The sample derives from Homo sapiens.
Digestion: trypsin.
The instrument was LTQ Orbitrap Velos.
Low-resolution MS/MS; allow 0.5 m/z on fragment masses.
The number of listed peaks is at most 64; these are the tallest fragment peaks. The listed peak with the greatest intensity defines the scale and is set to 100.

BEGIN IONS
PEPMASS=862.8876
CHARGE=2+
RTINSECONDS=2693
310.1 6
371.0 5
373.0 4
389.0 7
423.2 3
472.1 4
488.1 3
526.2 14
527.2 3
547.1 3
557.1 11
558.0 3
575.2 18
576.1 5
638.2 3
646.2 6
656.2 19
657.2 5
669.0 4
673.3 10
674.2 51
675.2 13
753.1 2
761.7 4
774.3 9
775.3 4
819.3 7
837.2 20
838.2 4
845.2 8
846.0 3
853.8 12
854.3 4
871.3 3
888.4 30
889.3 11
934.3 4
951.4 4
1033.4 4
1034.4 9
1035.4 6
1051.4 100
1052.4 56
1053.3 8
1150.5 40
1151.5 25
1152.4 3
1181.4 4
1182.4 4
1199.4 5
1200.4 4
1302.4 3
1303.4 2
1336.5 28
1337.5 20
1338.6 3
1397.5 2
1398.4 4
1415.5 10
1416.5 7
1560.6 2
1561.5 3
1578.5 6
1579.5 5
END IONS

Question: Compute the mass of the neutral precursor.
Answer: 1723.761 Da, from (m/z − 1.00728) × 2.

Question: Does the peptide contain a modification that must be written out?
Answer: No, none to report.

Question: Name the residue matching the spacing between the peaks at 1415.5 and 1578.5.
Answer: The gap is 163.0, which matches tyrosine (Y), residue mass 163.1.

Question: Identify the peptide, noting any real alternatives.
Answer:
1) SDGEWVYNTFCIYK (99%)

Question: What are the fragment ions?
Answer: y(2) = 310.1; y(3) = 423.2; y(4) = 526.2; y(5) = 673.3; y(6) = 774.3; y(7) = 888.4; y(8) = 1051.4; y(9) = 1150.5; y(10) = 1336.5; y(10)++ = 669.0; y(12)++ = 761.7; b(4) = 389.0; b(5) = 575.2; b(6) = 674.2; b(7) = 837.2; b(8) = 951.4; b(10) = 1199.4; b(11) = 1302.4; b(12) = 1415.5; b(13) = 1578.5; y(7)-NH3 = 871.3; y(8)-H2O = 1033.4; b(4)-H2O = 371.0; b(5)-H2O = 557.1; b(6)-H2O = 656.2; b(8)-NH3 = 934.3; b(9)-H2O = 1034.4; b(10)-H2O = 1181.4; b(10)-NH3 = 1182.4; b(12)-H2O = 1397.5; b(12)-NH3 = 1398.4; b(13)-H2O = 1560.6; b(13)-NH3 = 1561.5; a(5) = 547.1; a(6) = 646.2; parent-H2O++ = 853.8; y(4) 13C = 527.2; b(5)-H2O 13C = 558.0; b(5) 13C = 576.1; b(6) 13C = 675.2; y(6) 13C = 775.3; b(7) 13C = 838.2; y(7) 13C = 889.3; y(9) 13C = 1151.5; b(10) 13C = 1200.4; b(11) 13C = 1303.4; y(10) 13C = 1337.5; b(12) 13C = 1416.5; b(13) 13C = 1579.5

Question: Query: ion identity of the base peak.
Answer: m/z 1051.4, ion y(8), the last 8 residues (YNTFCIYK), charge 1+.